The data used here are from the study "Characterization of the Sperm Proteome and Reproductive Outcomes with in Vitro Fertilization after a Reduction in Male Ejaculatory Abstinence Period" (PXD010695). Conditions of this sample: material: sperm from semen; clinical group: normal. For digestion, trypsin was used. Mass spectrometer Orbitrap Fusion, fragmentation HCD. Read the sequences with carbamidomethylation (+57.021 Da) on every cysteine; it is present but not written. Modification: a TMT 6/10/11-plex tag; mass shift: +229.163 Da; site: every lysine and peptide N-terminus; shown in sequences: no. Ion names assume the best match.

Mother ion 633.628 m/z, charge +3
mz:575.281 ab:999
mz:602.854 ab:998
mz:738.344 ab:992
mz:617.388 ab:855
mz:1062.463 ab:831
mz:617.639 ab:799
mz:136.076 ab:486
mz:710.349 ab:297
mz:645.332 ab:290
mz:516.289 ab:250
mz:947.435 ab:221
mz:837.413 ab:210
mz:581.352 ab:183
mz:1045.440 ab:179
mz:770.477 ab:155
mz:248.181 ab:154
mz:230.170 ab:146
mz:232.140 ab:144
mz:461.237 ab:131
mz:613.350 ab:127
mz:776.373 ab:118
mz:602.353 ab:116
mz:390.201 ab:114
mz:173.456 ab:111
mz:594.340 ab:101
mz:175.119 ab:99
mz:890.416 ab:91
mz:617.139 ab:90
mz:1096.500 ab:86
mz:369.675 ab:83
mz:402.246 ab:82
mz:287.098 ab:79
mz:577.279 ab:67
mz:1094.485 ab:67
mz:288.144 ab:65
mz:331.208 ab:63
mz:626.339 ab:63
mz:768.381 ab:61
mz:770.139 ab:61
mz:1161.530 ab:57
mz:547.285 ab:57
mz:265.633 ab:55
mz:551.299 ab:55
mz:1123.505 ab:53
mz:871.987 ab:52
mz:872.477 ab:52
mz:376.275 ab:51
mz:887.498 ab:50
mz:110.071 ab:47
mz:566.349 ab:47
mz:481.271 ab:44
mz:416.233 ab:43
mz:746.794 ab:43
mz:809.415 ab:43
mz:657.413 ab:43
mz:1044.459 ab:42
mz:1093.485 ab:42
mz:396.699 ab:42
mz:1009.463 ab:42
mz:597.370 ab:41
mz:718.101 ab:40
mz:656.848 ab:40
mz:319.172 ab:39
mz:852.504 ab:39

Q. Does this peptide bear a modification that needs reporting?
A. Yes (deamidation on N6).

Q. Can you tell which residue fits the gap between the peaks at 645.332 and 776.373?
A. The gap equals 131.041 and corresponds to methionine (M), which has a residue mass of 131.040.

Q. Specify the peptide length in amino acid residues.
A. 15 residues.

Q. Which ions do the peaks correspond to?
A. Y immonium (136.076) | y1 (175.119) | whole tag (230.170) | y2 (232.140) | internal N[+0.9840]GN (287.098) | y3 (331.208) | b1 (390.201) | y4 (402.246) | b2 (461.237) | y5 (516.289) | a3 (547.285) | b3 (575.281) | y6 (645.332) | a4 (710.349) | b4 (738.344) | y7 (776.373) | a5 (809.415) | b5 (837.413) | y8 (890.416) | y9 (947.435) | b7 (1009.463) | y10-H2O (1044.459) | y10-NH3 (1045.440) | y10 (1062.463) | b8 (1123.505) | y11 (1161.530)

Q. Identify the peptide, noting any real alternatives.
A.
#1 CANYVN[+0.9840]GNMENAVGR (prob. 99%)

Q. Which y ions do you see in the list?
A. y1, y2, y3, y4, y5, y6, y7, y8, y9, y10 and y11.

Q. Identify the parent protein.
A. Neprilysin (MME, P08473), residues 411 to 425.